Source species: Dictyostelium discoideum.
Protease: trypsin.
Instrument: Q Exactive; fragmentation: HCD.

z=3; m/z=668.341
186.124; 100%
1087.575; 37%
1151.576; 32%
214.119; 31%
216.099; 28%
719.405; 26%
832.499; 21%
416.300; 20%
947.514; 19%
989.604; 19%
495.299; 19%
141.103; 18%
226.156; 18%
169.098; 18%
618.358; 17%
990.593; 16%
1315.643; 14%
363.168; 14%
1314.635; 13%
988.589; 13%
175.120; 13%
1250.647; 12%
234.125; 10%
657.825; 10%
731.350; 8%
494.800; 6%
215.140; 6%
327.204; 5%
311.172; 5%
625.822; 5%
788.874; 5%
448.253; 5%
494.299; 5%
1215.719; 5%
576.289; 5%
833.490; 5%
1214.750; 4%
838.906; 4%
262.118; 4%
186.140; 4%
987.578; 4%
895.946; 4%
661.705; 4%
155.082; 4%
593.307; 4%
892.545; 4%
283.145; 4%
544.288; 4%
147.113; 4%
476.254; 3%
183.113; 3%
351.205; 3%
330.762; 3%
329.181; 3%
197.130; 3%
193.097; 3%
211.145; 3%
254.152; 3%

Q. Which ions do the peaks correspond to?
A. 175.120 is y1, 416.300 is y3, 618.358 is y5, 719.405 is y6, 832.499 is y7, 947.514 is y8, 1151.576 is y10, 576.289 is y10(2+), 1314.635 is y11, 657.825 is y11(2+), 731.350 is y12(2+), 838.906 is y14(2+), 214.119 is b2, 327.204 is b3, 351.205 is y6-H2O(2+), 1087.575 is y10-CH4SO, 1250.647 is y11-CH4SO, 625.822 is y11-CH4SO(2+), 186.124 is a2, 197.130 is int. LT-H2O, 215.140 is int. LT, 216.099 is int. TN, 234.125 is int. NF-CO, 262.118 is int. NF, 311.172 is int. LTN-H2O, 329.181 is int. LTN, 363.168 is int. TNF, 476.254 is int. LTNF, 1315.643 is y11 isotope

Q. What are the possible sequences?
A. NVLTNFYGM(+15.99)DLTSDKLR (confident, 99%)

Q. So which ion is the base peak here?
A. The identity of the m/z 186.124 peak is a2: the first 2 residues (NV), charge 1+, minus CO.